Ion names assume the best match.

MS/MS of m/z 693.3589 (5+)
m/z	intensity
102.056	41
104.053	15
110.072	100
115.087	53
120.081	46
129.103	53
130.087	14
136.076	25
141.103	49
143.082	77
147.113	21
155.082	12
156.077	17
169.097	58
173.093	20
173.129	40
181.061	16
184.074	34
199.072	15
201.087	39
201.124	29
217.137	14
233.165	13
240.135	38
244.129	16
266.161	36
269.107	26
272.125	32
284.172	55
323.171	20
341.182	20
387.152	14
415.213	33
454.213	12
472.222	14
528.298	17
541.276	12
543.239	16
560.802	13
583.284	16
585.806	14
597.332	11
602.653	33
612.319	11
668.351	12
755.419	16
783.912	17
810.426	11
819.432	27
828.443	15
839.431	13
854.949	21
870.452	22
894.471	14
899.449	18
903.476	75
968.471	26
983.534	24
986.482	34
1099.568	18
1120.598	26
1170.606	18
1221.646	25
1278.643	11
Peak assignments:
147.11: y1 +K
284.17: y2 +H
415.21: y3 +M
528.30: y4 +I
755.42: y6 +NI
870.45: y7 +D
983.53: y8 +L
1120.60: y9 +H
560.80: y9²⁺
1221.65: y10 +T
783.91: y13²⁺ +TML
819.43: y14²⁺ +A
854.95: y15²⁺ +A
903.48: y16²⁺ +P
602.65: y16³⁺
143.08: b2 +AA
272.13: b3 +E
387.15: b4 +D
543.24: b6 +GV
899.45: b9 +DKL
986.48: b10 +S
1099.57: b11 +I
1170.61: b12 +A
585.81: b12²⁺
129.10: y1-H2O
130.09: y1-NH3
266.16: y2-H2O
810.43: y14-H2O²⁺
894.47: y16-H2O²⁺
968.47: b10-H2O
541.28: b11-H2O²⁺
612.32: b13-H2O²⁺
115.09: a2
244.13: a3
141.10: PA-CO internal
155.08: AT-H2O internal
169.10: PA internal
173.09: AT internal
173.13: LS-CO internal
201.09: AE internal
201.12: LS internal
240.14: PAA internal
269.11: MH internal
341.18: PAAT internal
472.22: PAATM internal
102.06: imm. E
104.05: imm. M
110.07: imm. H
Best match: AAEDGVDKLSIAAESSIPAATMLTHLDNIIMHK
Assignment confidence: 99%
Also possible: none found
Mods: none | Matched intensity: 83% | Backbone bonds with an ion: 21 of 32 | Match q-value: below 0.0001 | Protein match: Aspartate--tRNA ligase, cytoplasmic (NCU00915, Q7SFD2) | Stretches of unproven order: G5-V6, D7-L9, A13-I17, T21-L23, N28-I29

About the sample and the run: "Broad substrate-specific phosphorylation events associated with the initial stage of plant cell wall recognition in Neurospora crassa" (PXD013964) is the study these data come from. The sample analysed here came from Neurospora crassa. Conditions of this sample: strain: FGSC 2489; genotype: wild type; medium: Vogel's salts, pre-grown on 2% sucrose; treatment: D-galacturonic acid + L-rhamnose; dose: 1 mM each; time: 2 minute. The proteins had been digested by trypsin. The peptides were measured on Q Exactive.